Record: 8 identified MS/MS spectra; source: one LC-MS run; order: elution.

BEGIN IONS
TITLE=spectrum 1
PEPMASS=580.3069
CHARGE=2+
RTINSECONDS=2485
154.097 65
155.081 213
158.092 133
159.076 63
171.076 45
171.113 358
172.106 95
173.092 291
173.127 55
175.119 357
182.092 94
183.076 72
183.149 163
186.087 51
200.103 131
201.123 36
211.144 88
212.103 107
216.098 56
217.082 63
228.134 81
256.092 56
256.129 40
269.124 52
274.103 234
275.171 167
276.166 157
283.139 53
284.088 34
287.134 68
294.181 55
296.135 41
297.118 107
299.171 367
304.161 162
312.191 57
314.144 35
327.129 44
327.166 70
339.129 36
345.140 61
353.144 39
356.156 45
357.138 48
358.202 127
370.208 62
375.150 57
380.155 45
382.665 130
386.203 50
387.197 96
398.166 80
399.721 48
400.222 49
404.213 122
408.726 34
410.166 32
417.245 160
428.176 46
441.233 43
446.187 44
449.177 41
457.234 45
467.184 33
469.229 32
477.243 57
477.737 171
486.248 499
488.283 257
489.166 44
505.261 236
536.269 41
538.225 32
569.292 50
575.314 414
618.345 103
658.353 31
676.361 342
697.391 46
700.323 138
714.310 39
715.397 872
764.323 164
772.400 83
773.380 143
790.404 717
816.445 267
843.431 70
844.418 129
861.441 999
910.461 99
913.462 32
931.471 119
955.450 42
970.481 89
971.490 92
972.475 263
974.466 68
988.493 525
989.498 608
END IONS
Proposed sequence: AVQANTSAIER
ID confidence: almost certain
Close rivals: none close
Cleavages seen: 9 of 10
Ions assigned:
158.09 → y1-NH3
159.08 → internal-SA
171.11 → b2
172.11 → internal-QA-CO
175.12 → y1
186.09 → internal-AN
200.10 → internal-QA
216.10 → internal-NT
228.13 → internal-VQ
287.13 → y2-NH3
299.17 → b3
304.16 → y2
314.14 → internal-QAN
370.21 → b4
400.22 → y3-NH3
417.25 → y3
486.25 → y9-H2O 2+
488.28 → y4
536.27 → y10-NH3 2+
575.31 → y5
658.35 → y6-H2O
676.36 → y6
772.40 → y7-H2O
773.38 → y7-NH3
790.40 → y7
843.43 → y8-H2O
844.42 → y8-NH3
861.44 → y8
971.49 → y9-H2O
972.48 → y9-NH3
989.50 → y9
Further peaks fit a co-eluting peptide: ATGDTPLTEGAK [z=2] - b2 173.09, y3 275.17, b4 345.14, y4 404.21, b5 446.19, y5 505.26, y6 618.35, y7 715.40, y8 816.45, y9 931.47, y10 988.49

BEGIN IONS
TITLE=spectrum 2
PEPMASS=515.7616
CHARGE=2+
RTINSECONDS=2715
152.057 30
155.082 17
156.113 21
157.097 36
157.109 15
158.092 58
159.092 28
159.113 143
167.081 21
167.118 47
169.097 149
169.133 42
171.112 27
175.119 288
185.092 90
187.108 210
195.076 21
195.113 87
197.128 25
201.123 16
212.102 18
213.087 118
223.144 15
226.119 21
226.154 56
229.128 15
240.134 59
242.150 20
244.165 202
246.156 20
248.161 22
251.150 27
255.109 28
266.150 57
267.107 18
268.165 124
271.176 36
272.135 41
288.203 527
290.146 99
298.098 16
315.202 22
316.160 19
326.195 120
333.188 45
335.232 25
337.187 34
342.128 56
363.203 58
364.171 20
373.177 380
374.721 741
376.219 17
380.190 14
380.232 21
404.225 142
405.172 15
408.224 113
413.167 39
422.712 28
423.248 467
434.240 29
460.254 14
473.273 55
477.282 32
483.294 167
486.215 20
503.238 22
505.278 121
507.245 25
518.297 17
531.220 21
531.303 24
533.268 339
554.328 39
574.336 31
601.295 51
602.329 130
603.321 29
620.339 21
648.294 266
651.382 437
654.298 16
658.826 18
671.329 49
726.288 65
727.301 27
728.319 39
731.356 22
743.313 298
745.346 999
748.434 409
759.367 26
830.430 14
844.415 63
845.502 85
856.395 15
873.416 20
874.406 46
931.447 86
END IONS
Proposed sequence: VSVPDEASAR
ID confidence: almost certain
Close rivals: none close
Cleavages seen: 9 of 9
Ions assigned:
157.11 → y1-H2O
158.09 → y1-NH3
159.11 → a2
169.10 → b2-H2O
175.12 → y1
187.11 → b2
229.13 → y2-NH3
246.16 → y2
268.17 → b3-H2O
316.16 → y3-NH3
333.19 → y3
342.13 → internal-PDE
364.17 → y7-H2O 2+
373.18 → y7 2+
404.23 → y4
413.17 → internal-PDEA
422.71 → y8 2+
507.25 → p-NH3 2+
533.27 → y5
648.29 → y6
728.32 → y7-NH3
745.35 → y7
844.42 → y8
931.45 → y9

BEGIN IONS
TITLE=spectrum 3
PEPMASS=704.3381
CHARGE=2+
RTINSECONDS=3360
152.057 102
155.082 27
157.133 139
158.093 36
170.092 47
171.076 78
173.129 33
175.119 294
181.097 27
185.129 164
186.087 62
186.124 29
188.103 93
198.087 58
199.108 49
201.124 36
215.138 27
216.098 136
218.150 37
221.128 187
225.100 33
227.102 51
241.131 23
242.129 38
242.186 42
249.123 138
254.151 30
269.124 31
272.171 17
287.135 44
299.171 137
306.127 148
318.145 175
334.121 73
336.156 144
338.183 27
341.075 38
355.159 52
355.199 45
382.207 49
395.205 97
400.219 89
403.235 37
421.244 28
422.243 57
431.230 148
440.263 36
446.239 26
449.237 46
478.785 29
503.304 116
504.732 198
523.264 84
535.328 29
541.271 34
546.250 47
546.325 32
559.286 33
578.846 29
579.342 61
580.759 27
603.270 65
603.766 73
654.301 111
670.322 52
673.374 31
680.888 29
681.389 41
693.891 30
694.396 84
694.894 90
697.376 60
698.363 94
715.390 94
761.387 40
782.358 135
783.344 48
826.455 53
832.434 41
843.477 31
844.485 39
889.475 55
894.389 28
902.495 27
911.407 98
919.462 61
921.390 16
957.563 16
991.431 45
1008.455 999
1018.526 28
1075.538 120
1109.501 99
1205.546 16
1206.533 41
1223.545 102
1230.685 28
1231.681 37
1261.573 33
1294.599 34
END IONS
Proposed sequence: LANTPEQMQGYR
ID confidence: almost certain
Close rivals: none close
Cleavages seen: 11 of 11
Ions assigned:
157.13 → a2
158.09 → y1-NH3
175.12 → y1
181.10 → internal-TP-H2O
185.13 → b2
186.09 → internal-AN
188.10 → internal-NT-CO
198.09 → internal-NT-H2O
199.11 → internal-TP
216.10 → internal-NT
227.10 → internal-PE
269.12 → internal-ANT-H2O
287.14 → internal-ANT
299.17 → b3
338.18 → y2
355.16 → internal-PEQ
382.21 → b4-H2O
395.21 → y3
400.22 → b4
504.73 → y8 2+
523.26 → y4
546.25 → y9-H2O 2+
603.27 → y10-H2O 2+
603.77 → y10-NH3 2+
654.30 → y5
782.36 → y6
911.41 → y7
991.43 → y8-NH3
1008.46 → y8
1109.50 → y9
1205.55 → y10-H2O
1206.53 → y10-NH3
1223.55 → y10
1294.60 → y11
Further peaks fit a co-eluting peptide: TFSIIKPDATRR [z=2] - b2 249.12, b3 336.16, b4 449.24, y4 503.30, y7 843.48, b8 902.50, b11 1230.69

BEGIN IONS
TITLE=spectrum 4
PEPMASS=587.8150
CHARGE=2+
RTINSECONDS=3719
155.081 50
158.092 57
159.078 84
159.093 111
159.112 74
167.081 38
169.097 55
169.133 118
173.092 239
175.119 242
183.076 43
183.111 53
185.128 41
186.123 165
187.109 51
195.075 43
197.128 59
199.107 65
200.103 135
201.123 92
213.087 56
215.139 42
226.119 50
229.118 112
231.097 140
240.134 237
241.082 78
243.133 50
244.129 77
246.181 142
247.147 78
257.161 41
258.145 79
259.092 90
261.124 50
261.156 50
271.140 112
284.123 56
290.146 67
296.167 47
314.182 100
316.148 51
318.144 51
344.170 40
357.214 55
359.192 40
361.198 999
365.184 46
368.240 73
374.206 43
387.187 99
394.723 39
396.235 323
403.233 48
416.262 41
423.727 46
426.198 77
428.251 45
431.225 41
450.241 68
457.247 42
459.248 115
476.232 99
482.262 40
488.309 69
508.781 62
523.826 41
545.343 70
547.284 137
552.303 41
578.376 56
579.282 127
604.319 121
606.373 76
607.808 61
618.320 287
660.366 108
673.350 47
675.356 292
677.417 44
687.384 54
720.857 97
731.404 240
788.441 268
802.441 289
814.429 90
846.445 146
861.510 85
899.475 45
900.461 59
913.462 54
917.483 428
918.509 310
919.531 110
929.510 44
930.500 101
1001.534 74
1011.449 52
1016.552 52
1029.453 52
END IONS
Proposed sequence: ASVELAKDWR
ID confidence: almost certain
Close rivals: none close
Cleavages seen: 7 of 9
Ions assigned:
158.09 → y1-NH3
159.08 → b2
159.09 → imm(W)
175.12 → y1
240.13 → b3-H2O
258.15 → b3
316.15 → internal-SVE
344.17 → y2-NH3
359.19 → a4
361.20 → y2
387.19 → b4
394.72 → y6 2+
428.25 → internal-LAKD
450.24 → y7-H2O 2+
459.25 → y7 2+
482.26 → b5-H2O
508.78 → y8 2+
604.32 → y4
675.36 → y5
788.44 → y6
814.43 → b8
899.48 → y7-H2O
900.46 → y7-NH3
917.48 → y7
1016.55 → y8
Further peaks fit a co-eluting peptide: AGKGPYILEVK [z=2] - y2 246.18, b3 257.16, b4 314.18, y4 488.31, b7 687.38, y7 861.51, b9 929.51

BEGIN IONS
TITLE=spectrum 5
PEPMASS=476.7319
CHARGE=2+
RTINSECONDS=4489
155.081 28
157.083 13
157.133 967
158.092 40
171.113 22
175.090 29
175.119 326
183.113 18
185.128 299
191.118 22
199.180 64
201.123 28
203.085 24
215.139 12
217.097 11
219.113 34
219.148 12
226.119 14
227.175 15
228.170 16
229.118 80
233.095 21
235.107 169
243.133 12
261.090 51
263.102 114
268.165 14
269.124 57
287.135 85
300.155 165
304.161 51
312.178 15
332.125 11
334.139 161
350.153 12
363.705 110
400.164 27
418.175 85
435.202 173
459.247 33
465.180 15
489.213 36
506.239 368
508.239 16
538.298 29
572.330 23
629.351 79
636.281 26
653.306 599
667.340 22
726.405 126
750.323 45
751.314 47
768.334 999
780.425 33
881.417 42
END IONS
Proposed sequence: ALDFAMER
ID confidence: almost certain
Close rivals: none close
Cleavages seen: 7 of 7
Ions assigned:
157.13 → a2
158.09 → y1-NH3
175.09 → internal-AM-CO
175.12 → y1
185.13 → b2
191.12 → internal-FA-CO
201.12 → internal-LD-CO
203.09 → internal-AM
219.11 → internal-FA
229.12 → internal-LD
233.10 → internal-ME-CO
235.11 → internal-DF-CO
261.09 → internal-ME
263.10 → internal-DF
287.14 → y2-NH3
300.16 → b3
304.16 → y2
332.13 → internal-AME
334.14 → internal-DFA
350.15 → internal-FAM
418.18 → y3-NH3
435.20 → y3
465.18 → internal-DFAM
489.21 → y4-NH3
506.24 → y4
636.28 → y5-NH3
653.31 → y5
750.32 → y6-H2O
751.31 → y6-NH3
768.33 → y6
881.42 → y7

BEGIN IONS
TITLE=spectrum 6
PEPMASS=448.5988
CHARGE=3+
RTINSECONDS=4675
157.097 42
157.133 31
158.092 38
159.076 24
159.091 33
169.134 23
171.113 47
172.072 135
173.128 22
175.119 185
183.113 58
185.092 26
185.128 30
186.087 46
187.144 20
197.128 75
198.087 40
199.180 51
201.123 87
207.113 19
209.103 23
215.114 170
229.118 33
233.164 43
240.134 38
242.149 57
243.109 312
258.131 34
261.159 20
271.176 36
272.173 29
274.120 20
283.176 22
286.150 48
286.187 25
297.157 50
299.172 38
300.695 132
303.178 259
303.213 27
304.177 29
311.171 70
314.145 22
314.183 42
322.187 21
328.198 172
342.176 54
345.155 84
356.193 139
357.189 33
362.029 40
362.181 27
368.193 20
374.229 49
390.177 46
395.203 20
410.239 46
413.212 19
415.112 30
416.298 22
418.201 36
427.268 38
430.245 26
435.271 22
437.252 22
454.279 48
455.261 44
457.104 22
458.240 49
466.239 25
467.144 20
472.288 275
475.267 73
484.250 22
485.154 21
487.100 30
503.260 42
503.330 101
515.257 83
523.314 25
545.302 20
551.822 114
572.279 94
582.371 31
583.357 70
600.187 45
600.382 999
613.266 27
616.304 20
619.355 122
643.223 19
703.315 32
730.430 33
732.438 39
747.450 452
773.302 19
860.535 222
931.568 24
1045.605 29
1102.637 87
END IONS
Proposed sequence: AAVGGGALFPSLRK
ID confidence: almost certain
Close rivals: none close
Cleavages seen: 10 of 13
Ions assigned:
172.07 → internal-GGG
186.09 → internal-GGA
242.15 → b3
243.11 → internal-GGGA
271.18 → a4
286.19 → y2-NH3
299.17 → b4
300.70 → y5 2+
303.21 → y2
328.20 → a5
356.19 → b5
374.23 → y6 2+
395.20 → b6-H2O
413.21 → b6
416.30 → y3
454.28 → internal-PSLR
466.24 → b7-H2O
484.25 → b7
503.33 → y4
523.31 → y10 2+
551.82 → y11 2+
582.37 → y5-H2O
583.36 → y5-NH3
600.38 → y5
730.43 → y6-NH3
747.45 → y6
860.54 → y7
931.57 → y8
1045.61 → y10
1102.64 → y11

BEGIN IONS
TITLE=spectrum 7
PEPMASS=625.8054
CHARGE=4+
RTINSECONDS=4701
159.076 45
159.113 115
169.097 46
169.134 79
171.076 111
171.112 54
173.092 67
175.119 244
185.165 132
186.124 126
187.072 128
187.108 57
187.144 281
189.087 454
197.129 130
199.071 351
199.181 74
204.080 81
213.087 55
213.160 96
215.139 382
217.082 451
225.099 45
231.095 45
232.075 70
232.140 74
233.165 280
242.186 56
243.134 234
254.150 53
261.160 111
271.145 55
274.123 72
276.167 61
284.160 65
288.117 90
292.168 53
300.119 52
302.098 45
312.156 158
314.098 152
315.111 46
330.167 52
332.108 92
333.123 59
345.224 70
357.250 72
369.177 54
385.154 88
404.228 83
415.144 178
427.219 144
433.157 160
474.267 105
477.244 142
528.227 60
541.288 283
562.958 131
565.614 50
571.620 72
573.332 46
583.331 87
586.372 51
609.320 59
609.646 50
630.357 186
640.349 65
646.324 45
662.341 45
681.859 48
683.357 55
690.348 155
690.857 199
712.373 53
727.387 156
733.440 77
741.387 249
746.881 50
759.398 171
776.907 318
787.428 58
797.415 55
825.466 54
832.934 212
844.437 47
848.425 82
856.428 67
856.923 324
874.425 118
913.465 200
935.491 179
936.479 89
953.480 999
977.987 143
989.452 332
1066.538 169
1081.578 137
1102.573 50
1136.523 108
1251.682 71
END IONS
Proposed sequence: DTDTLELC[Carbamidomethyl]ATEGLKPESVHQTR
ID confidence: almost certain
Close rivals: none close
Cleavages seen: 18 of 21
Ions assigned:
159.08 → internal-EG-CO
159.11 → internal-SV-CO
169.10 → internal-SV-H2O
171.11 → internal-GL
173.09 → internal-AT
175.12 → y1
187.07 → internal-EG
187.11 → internal-SV
187.14 → internal-TL-CO
189.09 → a2
197.13 → internal-TL-H2O
199.07 → b2-H2O
204.08 → internal-C[Carbamidomethyl]A-CO
215.14 → internal-TL
217.08 → b2
232.08 → internal-C[Carbamidomethyl]A
242.19 → internal-LK
243.13 → y6 3+
271.15 → y4 2+
274.12 → internal-LC[Carbamidomethyl]
276.17 → y2
288.12 → internal-TEG
312.16 → internal-DTL-H2O
314.10 → b3-H2O
315.11 → internal-C[Carbamidomethyl]AT-H2O
330.17 → internal-DTL
332.11 → b3
333.12 → internal-C[Carbamidomethyl]AT
404.23 → y3
415.14 → b4-H2O
433.16 → b4
477.24 → y8 2+
528.23 → b5-H2O
541.29 → y4
571.62 → y15 3+
640.35 → y5
681.86 → y12-H2O 2+
727.39 → y6
741.39 → y13 2+
776.91 → y14 2+
856.43 → y7
856.92 → y15 2+
913.47 → y16 2+
953.48 → y8
977.99 → y17 2+
1081.58 → y9
1251.68 → y11

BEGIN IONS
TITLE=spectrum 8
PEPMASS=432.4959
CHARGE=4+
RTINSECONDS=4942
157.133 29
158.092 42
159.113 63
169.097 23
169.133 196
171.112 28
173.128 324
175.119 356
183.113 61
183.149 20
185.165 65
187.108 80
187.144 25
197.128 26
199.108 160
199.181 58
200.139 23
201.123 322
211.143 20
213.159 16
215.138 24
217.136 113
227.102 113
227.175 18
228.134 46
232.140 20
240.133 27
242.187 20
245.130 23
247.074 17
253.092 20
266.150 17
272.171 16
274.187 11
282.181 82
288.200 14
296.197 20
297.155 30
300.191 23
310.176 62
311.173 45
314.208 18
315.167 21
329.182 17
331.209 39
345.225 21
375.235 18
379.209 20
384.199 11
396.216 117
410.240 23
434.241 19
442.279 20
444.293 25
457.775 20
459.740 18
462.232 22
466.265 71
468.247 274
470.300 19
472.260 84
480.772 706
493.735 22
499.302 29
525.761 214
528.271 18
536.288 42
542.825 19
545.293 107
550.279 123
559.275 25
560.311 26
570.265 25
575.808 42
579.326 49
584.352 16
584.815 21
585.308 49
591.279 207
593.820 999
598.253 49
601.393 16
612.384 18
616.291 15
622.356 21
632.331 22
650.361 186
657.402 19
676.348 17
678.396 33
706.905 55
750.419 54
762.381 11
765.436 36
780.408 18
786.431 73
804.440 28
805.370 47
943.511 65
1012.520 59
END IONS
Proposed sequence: GAVSLLPEPFREGAKR
ID confidence: almost certain
Close rivals: none close
Cleavages seen: 8 of 15
Ions assigned:
158.09 → y1-NH3
159.11 → internal-VS-CO
169.10 → internal-VS-H2O
171.11 → internal-AV
173.13 → internal-SL-CO
175.12 → y1
183.11 → internal-SL-H2O
183.15 → internal-LP-CO
187.11 → internal-VS
199.11 → internal-PE-CO
199.18 → internal-LL-CO
200.14 → a3
201.12 → internal-SL
211.14 → internal-LP
227.10 → internal-PE
227.18 → internal-LL
228.13 → b3
245.13 → internal-PF
282.18 → internal-VSL-H2O
296.20 → internal-SLL-H2O
297.16 → b4-H2O
300.19 → internal-VSL
314.21 → internal-SLL
315.17 → b4
396.22 → y10 3+
410.24 → b5-H2O
472.26 → y8-NH3 2+
480.77 → y8 2+
536.29 → y9-H2O 2+
545.29 → y9 2+
560.31 → y5
584.82 → y10-H2O 2+
585.31 → y10-NH3 2+
593.82 → y10 2+
650.36 → y11 2+
706.91 → y12 2+
750.42 → y13 2+
943.51 → y8-NH3

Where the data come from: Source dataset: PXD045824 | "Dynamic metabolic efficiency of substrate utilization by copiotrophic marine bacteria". Species listed for the study: Alteromonas macleodii and Ruegeria pomeroyi DSS-3. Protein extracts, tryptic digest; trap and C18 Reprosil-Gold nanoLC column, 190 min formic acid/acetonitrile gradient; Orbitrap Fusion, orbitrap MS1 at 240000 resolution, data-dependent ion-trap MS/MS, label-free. Conditions of this sample: strain: DSS-3; material: cells; medium: glucose + acetate. Protease: trypsin. Spectra were acquired on Orbitrap Fusion.